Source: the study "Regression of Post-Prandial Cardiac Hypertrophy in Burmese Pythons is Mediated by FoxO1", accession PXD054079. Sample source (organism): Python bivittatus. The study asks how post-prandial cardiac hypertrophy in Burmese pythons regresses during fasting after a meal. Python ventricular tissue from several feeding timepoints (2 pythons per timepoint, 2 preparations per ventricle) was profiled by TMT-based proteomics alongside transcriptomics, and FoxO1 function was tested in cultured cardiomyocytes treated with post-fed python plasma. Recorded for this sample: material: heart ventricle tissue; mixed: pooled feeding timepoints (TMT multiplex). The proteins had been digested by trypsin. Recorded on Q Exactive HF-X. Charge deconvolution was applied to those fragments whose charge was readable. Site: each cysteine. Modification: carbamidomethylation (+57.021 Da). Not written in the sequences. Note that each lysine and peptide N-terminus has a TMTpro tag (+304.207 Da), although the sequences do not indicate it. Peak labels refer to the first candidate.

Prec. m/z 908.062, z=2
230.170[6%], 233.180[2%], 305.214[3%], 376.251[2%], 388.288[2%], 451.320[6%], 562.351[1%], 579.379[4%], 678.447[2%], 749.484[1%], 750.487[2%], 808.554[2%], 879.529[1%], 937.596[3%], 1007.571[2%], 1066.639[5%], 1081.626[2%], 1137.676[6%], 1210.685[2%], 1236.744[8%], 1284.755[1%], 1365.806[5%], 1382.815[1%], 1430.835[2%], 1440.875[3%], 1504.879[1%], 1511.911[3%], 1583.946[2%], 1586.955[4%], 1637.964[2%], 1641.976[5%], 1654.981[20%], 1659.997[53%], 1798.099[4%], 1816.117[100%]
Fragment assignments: {"y1 +K": 451.320, "y2 +Q": 579.379, "y3 +V": 678.447, "y4 +A": 749.484, "y6 +EE": 1007.571, "b1 +A": 376.251, "b2 +K": 808.554, "b3 +E": 937.596, "b4 +E": 1066.639, "b5 +A": 1137.676, "b6 +V": 1236.744, "y2-NH3": 562.351, "whole tag": 305.214}
Likeliest peptide: AKEEAVQK (99%)
Modifications: only the fixed ones
Elemental formula: C62[13C]21H142N14[15N]6O23
Explained intensity: 17%
Bonds covered: 7 of 7
From protein: Dystrophin-like (LOC103062955, A0A9F5MVI1)
Location: 1081-1088
Protein's organism: Python bivittatus
Measured neutral mass: 1814.109 Da